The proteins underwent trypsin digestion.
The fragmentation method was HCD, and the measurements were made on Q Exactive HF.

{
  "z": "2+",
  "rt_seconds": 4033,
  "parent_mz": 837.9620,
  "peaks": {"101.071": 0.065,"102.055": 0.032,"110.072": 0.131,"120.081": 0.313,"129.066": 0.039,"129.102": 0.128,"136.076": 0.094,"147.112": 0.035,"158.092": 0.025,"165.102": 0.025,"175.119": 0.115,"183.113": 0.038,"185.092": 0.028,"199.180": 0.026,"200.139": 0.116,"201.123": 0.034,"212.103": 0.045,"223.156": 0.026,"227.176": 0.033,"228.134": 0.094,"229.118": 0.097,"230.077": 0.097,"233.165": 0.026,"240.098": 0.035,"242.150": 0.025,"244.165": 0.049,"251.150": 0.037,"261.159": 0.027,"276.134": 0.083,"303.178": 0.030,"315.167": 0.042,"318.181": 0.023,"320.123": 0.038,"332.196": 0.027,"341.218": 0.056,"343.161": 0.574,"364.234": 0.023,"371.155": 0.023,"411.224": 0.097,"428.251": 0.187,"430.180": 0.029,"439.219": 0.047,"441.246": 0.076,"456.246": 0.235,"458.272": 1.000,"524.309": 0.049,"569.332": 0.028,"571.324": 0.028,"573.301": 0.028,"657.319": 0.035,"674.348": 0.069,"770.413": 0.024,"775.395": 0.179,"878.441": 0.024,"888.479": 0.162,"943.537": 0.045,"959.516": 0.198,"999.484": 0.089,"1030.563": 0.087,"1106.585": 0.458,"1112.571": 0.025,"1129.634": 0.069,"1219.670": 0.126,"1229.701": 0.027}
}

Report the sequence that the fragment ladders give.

Precursor m/z 837.9620, charge 2+, neutral mass 1673.909 Da.

y series, read from the C-terminus, beginning at water plus a proton (19.018):
y1 175.119: +156.101 = R
y? 458.272: +283.153 = an open gap
y? 573.301: +115.029 = D
y? 674.348: +101.047 = T
y? 775.395: +101.047 = T
y? 888.479: +113.084 = L/I
y? 959.516: +71.037 = A
y? 1106.585: +147.069 = F
y? 1219.670: +113.085 = L/I
From the last y ion to the whole peptide (MH+): 455.25 = an open gap

b series, read from the N-terminus, starting from a proton (1.007):
b2 229.118: +228.111 = a gap, perhaps D + L/I, or E + V, or M + P
b3 343.161: +114.043 = N
b4 456.246: +113.085 = L/I
b5 569.332: +113.086 = L/I

From these steps alone: [228.111]NLLFALTTD[283.153]R. Mass does not tell L from I, so L stands for either.

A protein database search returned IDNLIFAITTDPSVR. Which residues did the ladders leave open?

228.111: ID, 228.111 by calculation
283.153: PSV, 283.153 by calculation
Whole peptide: calculated 1673.899 Da, measured 1673.909.

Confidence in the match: confident, 99%
Labelled peaks: 120.081 = Imm-F | 158.092 = y1-NH3 | 175.119 = y1 | 185.092 = int PS | 199.180 = int LI-CO | 200.139 = int NL-CO | 201.123 = a2 | 227.176 = int LI | 228.134 = int NL | 229.118 = b2 | 230.077 = int DN | 233.165 = int IF-CO | 261.159 = int IF | 315.167 = a3 | 332.196 = int IFA | 341.218 = int NLI | 343.161 = b3 | 428.251 = a4 | 439.219 = b4-NH3 | 441.246 = y4-NH3 | 456.246 = b4 | 458.272 = y4 | 569.332 = b5 | 573.301 = y5 | 657.319 = y6-NH3 | 674.348 = y6 | 770.413 = b7-NH3 | 775.395 = y7 | 888.479 = y8 | 959.516 = y9 | 1106.585 = y10 | 1219.670 = y11